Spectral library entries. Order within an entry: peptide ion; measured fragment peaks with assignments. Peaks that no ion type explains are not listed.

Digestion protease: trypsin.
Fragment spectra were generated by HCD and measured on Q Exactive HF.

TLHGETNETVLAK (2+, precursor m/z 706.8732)
129.102, 230 <y1-H2O>
130.087, 101 <y1-NH3>
147.113, 231 <y1>
187.144, 184 <a2>
195.089, 73 <internal HG>
200.138, 45 <y2-H2O>
218.150, 267 <y2>
251.150, 45 <internal LH>
331.234, 198 <y3>
334.187, 84 <b3-H2O>
352.198, 295 <b3>
409.217, 40 <b4>
430.303, 47 <y4>
483.221, 87 <b9-H2O++>
492.227, 45 <b9++>
531.349, 46 <y5>
532.755, 50 <b10-H2O++>
538.259, 51 <b5>
590.802, 71 <y11-H2O++>
599.807, 1000 <y11++>
656.350, 52 <y12++>
697.865, 51 <p-H2O++>
698.361, 57 <p-NH3++>
875.482, 78 <y8>
882.402, 77 <b8>
965.432, 115 <b9-H2O>
983.447, 98 <b9>
1004.524, 79 <y9>
1061.547, 484 <y10>
1064.513, 75 <b10-H2O>
1082.513, 127 <b10>
1195.599, 59 <b11>
1198.617, 87 <y11>
Match probability: 99%

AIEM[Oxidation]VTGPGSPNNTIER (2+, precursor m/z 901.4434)
157.134, 187 <a2>
175.119, 188 <y1>
185.128, 153 <b2>
219.117, 71 <internal M[Oxidation]V-CO>
247.111, 92 <internal M[Oxidation]V>
259.075, 154 <internal EM[Oxidation]-H2O>
277.085, 319 <internal EM[Oxidation]>
304.161, 123 <y2>
314.171, 201 <b3>
330.148, 97 <internal M[Oxidation]VT-H2O>
348.160, 73 <internal M[Oxidation]VT>
358.142, 94 <internal EM[Oxidation]V-H2O>
376.155, 92 <internal EM[Oxidation]V>
417.244, 72 <y3>
461.206, 340 <b4>
496.277, 95 <b5-CH4SO>
532.282, 130 <a5>
560.274, 131 <b5>
661.327, 75 <b6>
718.344, 73 <b7>
843.432, 654 <y7>
869.437, 70 <p-CH4SO++>
930.467, 169 <y8>
987.487, 77 <y9>
1084.538, 793 <y10>
1141.559, 939 <y11>
1225.588, 71 <y12-NH3>
1242.607, 1000 <y12>
1341.675, 228 <y13>
Match probability: 99%

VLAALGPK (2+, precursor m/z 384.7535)
129.102, 338 <y1-H2O>
130.086, 168 <y1-NH3>
147.113, 219 <y1>
155.081, 65 <internal GP>
185.165, 583 <a2>
213.159, 133 <b2>
226.155, 82 <y2-H2O>
244.165, 256 <y2>
301.187, 312 <y3>
414.271, 141 <y4>
485.308, 138 <y5>
556.345, 1000 <y6>
669.431, 390 <y7>
Match probability: 99%

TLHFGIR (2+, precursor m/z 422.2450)
120.081, 662 <imm(F)>
158.092, 155 <y1-NH3>
175.119, 831 <y1>
187.144, 734 <a2>
315.179, 1000 <y5++>
345.225, 273 <y3>
352.198, 118 <b3>
492.293, 838 <y4>
629.352, 649 <y5>
Match probability: 90%